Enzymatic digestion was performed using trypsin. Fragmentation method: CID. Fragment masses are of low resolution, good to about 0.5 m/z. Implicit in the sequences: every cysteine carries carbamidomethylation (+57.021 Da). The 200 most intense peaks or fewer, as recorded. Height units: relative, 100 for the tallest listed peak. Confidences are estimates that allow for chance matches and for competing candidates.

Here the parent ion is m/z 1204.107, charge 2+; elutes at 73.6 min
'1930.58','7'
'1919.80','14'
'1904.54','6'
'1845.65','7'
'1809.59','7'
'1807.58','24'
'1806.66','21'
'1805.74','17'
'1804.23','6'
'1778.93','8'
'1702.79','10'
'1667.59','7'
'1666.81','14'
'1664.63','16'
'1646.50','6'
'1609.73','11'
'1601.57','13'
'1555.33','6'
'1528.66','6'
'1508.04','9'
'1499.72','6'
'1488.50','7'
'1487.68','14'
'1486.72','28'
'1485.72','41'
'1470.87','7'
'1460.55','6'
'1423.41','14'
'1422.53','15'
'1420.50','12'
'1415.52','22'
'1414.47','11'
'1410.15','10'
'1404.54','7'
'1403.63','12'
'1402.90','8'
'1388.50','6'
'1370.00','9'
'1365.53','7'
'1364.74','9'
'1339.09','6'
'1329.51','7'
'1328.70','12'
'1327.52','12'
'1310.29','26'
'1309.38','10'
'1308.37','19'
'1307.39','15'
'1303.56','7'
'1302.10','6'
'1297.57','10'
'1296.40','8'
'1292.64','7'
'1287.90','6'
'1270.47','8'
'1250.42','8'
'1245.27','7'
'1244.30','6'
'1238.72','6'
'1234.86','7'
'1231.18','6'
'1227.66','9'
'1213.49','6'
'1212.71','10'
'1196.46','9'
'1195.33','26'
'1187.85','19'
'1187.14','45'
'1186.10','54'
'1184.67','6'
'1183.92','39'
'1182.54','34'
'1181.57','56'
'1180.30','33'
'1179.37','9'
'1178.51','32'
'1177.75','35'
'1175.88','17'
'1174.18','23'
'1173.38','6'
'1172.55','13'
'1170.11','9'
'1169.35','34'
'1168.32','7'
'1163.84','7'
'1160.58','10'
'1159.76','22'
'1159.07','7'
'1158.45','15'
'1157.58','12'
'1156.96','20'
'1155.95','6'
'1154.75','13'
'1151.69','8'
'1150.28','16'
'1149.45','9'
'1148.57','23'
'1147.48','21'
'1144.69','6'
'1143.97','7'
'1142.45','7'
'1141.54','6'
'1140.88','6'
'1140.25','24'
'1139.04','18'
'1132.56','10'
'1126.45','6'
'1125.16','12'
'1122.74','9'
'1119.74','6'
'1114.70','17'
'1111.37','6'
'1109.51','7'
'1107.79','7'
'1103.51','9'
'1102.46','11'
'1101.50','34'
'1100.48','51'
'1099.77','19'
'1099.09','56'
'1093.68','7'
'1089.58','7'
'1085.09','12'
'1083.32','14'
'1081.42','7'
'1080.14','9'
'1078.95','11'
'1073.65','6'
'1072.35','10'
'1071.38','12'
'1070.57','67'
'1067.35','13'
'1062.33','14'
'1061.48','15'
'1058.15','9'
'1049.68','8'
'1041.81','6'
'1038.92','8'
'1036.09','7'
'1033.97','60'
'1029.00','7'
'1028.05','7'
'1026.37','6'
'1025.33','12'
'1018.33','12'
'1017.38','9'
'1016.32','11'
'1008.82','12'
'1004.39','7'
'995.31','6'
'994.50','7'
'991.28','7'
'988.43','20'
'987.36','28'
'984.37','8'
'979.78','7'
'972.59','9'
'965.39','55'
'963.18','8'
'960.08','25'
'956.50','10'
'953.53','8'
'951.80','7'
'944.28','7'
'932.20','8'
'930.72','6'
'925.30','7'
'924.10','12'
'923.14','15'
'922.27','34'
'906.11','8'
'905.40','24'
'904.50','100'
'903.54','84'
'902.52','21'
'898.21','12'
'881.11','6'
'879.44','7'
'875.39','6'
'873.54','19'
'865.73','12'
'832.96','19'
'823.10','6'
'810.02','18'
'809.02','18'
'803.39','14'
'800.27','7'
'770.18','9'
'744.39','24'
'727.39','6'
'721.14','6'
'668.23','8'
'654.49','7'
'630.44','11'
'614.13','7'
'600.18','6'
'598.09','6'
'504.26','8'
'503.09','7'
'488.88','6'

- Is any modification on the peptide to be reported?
  No reportable modification.

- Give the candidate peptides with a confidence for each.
  LPMFGCTDASQVLNELQEVKK (high, 99%)

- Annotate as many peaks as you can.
  y4 503.09; y6-NH3 727.39; y6 744.39; y7 873.54; b8 922.27; b8 13C 923.14; y17++ 960.08; a9 965.39; y8 987.36; y8 13C 988.43; y18++ 1033.97; y19++ 1099.09; y9 1100.48; y9 13C 1101.50; y20++ 1147.48; precursor-H2O++ 1195.33; b12 1307.39; y11 1327.52; y11 13C 1328.70; b13 1420.50; y13 1485.72; y13 13C 1486.72

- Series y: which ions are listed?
  y4, y6, y7, y8, y9, y11, y13, y17, y18, y19 and y20.

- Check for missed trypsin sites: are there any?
  Cleavage was missed after K20, for a total of 1.

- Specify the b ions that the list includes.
  b8, b12 and b13.

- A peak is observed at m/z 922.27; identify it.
  The ion at m/z 922.27 is b8, corresponding to the first 8 residues (LPMFGCTD), charge 1+.